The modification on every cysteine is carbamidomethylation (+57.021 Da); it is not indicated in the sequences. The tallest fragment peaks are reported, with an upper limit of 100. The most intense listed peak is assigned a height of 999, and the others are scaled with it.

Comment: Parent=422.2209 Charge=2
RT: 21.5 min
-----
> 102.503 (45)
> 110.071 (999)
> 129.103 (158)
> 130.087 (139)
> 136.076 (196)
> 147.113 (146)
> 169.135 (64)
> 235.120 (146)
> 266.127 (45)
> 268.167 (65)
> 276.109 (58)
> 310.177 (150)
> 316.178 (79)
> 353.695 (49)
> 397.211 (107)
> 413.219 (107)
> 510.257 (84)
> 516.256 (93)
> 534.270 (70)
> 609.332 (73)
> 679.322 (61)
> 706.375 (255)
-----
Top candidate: HPVAEYK (0.99)
Mods: none
Formula: C39H58N10O11
Calculated monoisotopic mass: 842.4287 Da
Error: -1.7 ppm
Matched intensity: 93%
Protein: Procollagen galactosyltransferase 2 (COLGALT2, Q8IYK4)
Position in protein: 533-539
Observed mass: 842.427 Da
Residues the ladder does not order: A4-E5
Matched peaks: 110.071 imm H; 706.375 y6; 136.076 imm Y; 129.103 y1-H2O; 310.177 y2; 147.113 y1; 235.120 b2; 130.087 y1-NH3; 397.211 internal PVAE; 413.219 precursor-H2O 2+; 516.256 b5-H2O; 510.257 y4; 316.178 b3-H2O; 609.332 y5; 534.270 b5; 268.167 internal PVA; 679.322 b6-H2O; 353.695 y6 2+

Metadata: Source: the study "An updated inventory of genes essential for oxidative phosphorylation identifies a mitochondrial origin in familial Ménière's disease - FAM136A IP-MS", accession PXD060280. The sample comes from Homo sapiens. Proteolysis was carried out with trypsin. Instrument: Orbitrap Exploris 480, HCD.